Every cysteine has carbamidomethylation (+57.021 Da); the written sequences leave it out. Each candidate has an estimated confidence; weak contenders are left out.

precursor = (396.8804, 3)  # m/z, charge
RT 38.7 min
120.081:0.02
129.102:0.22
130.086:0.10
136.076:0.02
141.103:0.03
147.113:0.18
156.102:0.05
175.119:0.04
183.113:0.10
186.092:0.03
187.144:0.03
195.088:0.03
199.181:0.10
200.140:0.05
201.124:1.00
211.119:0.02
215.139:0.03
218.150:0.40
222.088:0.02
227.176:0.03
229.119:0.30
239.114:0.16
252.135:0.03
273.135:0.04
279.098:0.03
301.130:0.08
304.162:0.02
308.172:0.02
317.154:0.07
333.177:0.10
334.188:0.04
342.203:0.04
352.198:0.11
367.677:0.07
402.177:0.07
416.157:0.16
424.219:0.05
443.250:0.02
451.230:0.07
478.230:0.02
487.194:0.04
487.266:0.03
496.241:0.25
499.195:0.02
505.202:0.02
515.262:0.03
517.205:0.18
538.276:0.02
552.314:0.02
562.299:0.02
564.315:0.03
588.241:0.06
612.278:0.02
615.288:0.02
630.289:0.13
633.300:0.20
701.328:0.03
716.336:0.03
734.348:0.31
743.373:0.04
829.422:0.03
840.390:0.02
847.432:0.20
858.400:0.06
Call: IDILTHYDAK (prob. 0.99)
Molecular formula: C54H85N13O17; Precursor error: +0.6 ppm; Share of listed intensity explained: 83%; Backbone bonds with an ion: 9 of 9; Source protein: Phosphatidylinositol 5-phosphate 4-kinase type-2 alpha (PIP4K2A, P48426); Residues: 358-367; Measured neutral mass: 1187.619 Da
Peak identities: y1-H2O (129.10) | y1-NH3 (130.09) | immonium Y (136.08) | y1 (147.11) | int LT-CO (187.14) | int IL-CO (199.18) | y2-H2O (200.14) | a2 (201.12) | int TH-CO (211.12) | int LT (215.14) | y2 (218.15) | int IL (227.18) | b2 (229.12) | int TH (239.11) | int HY-CO (273.14) | int YD (279.10) | int HY (301.13) | y5²⁺ (317.15) | y3 (333.18) | int LTH-H2O (334.19) | b3 (342.20) | int LTH (352.20) | y6²⁺ (367.68) | int THY (402.18) | int HYD (416.16) | y7²⁺ (424.22) | int DILT (443.25) | y4-H2O (478.23) | int HYDA (487.19) | y4 (496.24) | int LTHY (515.26) | int THYD (517.21) | y9²⁺ (538.28) | y5-H2O (615.29) | y5 (633.30) | y6-H2O (716.34) | y6 (734.35) | y7-H2O (829.42) | y7 (847.43)

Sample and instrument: The biological source of the sample is Homo sapiens. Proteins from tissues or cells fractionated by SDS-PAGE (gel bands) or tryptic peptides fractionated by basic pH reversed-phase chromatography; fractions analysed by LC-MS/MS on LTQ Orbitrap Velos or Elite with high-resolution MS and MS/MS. Sample details: clinical group: histologically normal; time: adult; material: CD4+ T cells; extract: basic reversed-phase peptide fractionation; method: basic reversed-phase fractionation, LTQ Orbitrap Elite; fraction: 11. The data were collected using HCD fragmentation.